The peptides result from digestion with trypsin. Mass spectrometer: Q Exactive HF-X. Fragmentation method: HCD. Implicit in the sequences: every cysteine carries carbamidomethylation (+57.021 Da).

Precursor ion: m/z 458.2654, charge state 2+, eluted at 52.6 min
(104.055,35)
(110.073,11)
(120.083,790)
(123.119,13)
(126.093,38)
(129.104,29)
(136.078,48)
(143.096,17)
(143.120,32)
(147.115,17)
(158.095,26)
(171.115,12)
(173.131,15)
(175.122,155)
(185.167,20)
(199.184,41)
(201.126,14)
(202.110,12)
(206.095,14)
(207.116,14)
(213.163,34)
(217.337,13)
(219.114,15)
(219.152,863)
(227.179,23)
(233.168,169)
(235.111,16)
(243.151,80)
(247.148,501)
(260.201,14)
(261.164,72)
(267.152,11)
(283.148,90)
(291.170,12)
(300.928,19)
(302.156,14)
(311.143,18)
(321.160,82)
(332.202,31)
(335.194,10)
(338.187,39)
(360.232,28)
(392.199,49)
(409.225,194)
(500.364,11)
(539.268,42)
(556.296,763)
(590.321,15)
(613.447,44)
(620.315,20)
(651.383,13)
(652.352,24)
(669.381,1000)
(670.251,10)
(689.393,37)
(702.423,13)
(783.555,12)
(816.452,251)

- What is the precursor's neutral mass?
  914.516 Da, where the mass equals 2 times (m/z − 1.00728).

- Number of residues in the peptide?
  It contains 7 residues.

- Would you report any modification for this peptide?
  No, none.

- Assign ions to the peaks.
  175.122  y1 +R
338.187  y2 +Y
409.225  y3 +A
556.296  y4 +F
669.381  y5 +I
335.194  y5^2
816.452  y6 +F
247.148  b2 +VF
360.232  b3 +I
158.095  y1-17
321.160  y2-17
392.199  y3-17
539.268  y4-17
652.352  y5-17
219.152  a2
207.116  int AY-28
219.114  int FA
233.168  int FI-28
235.111  int AY
261.164  int FI
332.202  int IFA
120.083  immonium F
136.078  immonium Y

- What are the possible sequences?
  - VFIFAYR, 99%

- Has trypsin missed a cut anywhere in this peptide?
  Missed cleavages: none.